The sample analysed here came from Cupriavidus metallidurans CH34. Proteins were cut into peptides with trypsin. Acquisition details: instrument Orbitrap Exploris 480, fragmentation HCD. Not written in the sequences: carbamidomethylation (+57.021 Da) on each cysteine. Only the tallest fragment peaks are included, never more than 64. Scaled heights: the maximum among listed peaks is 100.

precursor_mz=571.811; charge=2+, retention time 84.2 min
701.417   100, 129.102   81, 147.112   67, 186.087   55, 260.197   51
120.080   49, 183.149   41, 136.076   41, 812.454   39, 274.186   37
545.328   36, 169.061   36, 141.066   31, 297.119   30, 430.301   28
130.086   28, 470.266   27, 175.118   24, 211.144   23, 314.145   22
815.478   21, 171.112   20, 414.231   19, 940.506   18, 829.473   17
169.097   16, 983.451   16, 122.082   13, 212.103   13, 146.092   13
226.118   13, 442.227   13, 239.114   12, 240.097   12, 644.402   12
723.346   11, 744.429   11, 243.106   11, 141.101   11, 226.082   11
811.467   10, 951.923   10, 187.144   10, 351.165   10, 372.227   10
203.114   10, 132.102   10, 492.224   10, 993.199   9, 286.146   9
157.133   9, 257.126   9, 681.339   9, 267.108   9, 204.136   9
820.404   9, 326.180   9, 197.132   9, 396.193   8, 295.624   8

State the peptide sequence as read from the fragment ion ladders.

With a charge of 2+, the precursor at m/z 571.811 amounts to 1141.607 Da as a neutral molecule.

y ladder (C-terminus first), start = water + proton (19.018):
y1 147.112: +128.094 = K
y2 260.197: +113.085 = L/I
y4 430.301: +170.104 = a gap that may be A + V, or G + L/I (this step gives no order)
y5 545.328: +115.027 = D
y6 644.402: +99.074 = V
y7 701.417: +57.015 = G
y8 829.473: +128.056 = Q
Beyond the last y ion, up to the whole peptide (MH+): 313.14 = a stretch of undetermined residues

b ladder, read from the N-terminal end, beginning with a proton (1.007):
b2 186.087: +185.080 = a gap that may be A + N, or G + Q (this step gives no order)
b3 314.145: +128.058 = Q

Combined: [185.080 Da]QQGVD[170.104 Da]LK. These steps give only the mass of each gap. L stands for leucine or isoleucine, which have the same mass.

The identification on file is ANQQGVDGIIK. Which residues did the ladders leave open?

AN accounts for the 185.080 gap (calc. 185.080).
GI accounts for the 170.104 gap (calc. 170.106).
Calculated mass 1141.609 Da; observed 1141.607 Da.

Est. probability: 99%
Matched peaks: 147.112 -> y1, 260.197 -> y2, 430.301 -> y4, 545.328 -> y5, 644.402 -> y6, 701.417 -> y7, 829.473 -> y8, 186.087 -> b2, 314.145 -> b3, 129.102 -> y1-H2O, 130.086 -> y1-NH3, 811.467 -> y8-H2O, 812.454 -> y8-NH3, 940.506 -> y9-NH3, 470.266 -> y9-H2O++, 169.061 -> b2-NH3, 297.119 -> b3-NH3, 171.112 -> int GI, 257.126 -> int QQ